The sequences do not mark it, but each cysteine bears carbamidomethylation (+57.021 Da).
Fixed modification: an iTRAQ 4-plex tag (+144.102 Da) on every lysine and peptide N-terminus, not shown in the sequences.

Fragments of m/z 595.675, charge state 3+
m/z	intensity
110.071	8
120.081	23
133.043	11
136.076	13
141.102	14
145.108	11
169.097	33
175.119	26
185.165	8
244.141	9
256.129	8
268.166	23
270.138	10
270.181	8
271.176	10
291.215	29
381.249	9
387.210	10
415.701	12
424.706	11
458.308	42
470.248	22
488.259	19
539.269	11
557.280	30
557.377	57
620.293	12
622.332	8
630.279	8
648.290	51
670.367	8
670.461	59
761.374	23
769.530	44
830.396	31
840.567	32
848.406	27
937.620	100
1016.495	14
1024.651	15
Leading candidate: NAGTCLSPAVIVGLLR
Estimated confidence: almost certain, 99%
Alternatives: n/a
PTMs: only the fixed ones
Elemental formula: C75[13C]3H137N22[15N]O22S
Theoretical neutral mass: 1784.0100 Da
Intensity explained: 80%
Cleavages seen: 11 of 15
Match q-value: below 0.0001
Organism: Mus musculus
Residues whose order the peaks leave open: N1-G3, G13-L15
Fragment annotation: imm. C(cam) at 133.043, int. PA-CO at 141.102, intact tag at 145.108, int. PA at 169.097, y1 at 175.119, int. SPA at 256.129, int. PAV at 268.166, int. IVG at 270.181, y2-NH3 at 271.176, int. PAVI at 381.249, b3 at 387.210, y4 at 458.308, b4-H2O at 470.248, b4 at 488.259, y5 at 557.377, a5 at 620.293, b5-H2O at 630.279, b5 at 648.290, y6 at 670.461, b6 at 761.374, y7 at 769.530, b7-H2O at 830.396, y8 at 840.567, b7 at 848.406, y9 at 937.620, b9 at 1016.495, y10 at 1024.651

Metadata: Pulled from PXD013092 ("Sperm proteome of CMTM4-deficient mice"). Origin (species): Mus musculus. Sample conditions: material: sperm; itraq mix: Cmtm4 knockout and wild type. Protease used: trypsin. Spectrometer: Q Exactive.